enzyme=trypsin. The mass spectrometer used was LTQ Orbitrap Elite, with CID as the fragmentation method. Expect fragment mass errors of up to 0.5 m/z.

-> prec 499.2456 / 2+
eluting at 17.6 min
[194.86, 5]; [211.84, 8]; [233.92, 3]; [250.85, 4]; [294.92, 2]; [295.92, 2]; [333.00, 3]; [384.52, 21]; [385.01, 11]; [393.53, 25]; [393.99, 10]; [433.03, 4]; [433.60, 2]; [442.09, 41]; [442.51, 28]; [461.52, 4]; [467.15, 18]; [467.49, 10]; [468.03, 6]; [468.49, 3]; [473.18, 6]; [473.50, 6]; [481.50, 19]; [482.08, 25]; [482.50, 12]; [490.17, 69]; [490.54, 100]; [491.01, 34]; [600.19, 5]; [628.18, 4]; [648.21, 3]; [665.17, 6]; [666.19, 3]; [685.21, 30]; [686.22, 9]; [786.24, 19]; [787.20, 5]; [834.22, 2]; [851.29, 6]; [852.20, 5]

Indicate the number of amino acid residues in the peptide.
Residue count: 9.

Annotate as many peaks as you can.
333.00 y2 +WK, 628.18 y5 +HSA, 685.21 y6 +G, 786.24 y7 +T, 393.53 y7++, 442.09 y8++ +P, 211.84 b2 +NP, 665.17 b7, 851.29 b8 +W, 473.18 y4-H2O, 384.52 y7-H2O++, 194.86 b2-NH3, 294.92 b3-H2O, 295.92 b3-NH3, 648.21 b7-NH3, 834.22 b8-NH3, 490.54 precursor-H2O++, 666.19 b7 13C, 686.22 y6 13C, 787.20 y7 13C

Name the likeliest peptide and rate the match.
- NPTGHSAWK (confidence 0.99)

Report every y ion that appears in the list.
y2, y5, y6, y7 and y8.

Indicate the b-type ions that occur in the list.
b2, b7 and b8.

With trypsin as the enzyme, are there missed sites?
Missed cleavages: none.

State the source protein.
UDP-N-acetylenolpyruvoylglucosamine reductase (murB, A0A179BX04, Rhizobium leguminosarum), residues 236 to 244; the same sequence is also encoded elsewhere (other genes: 1).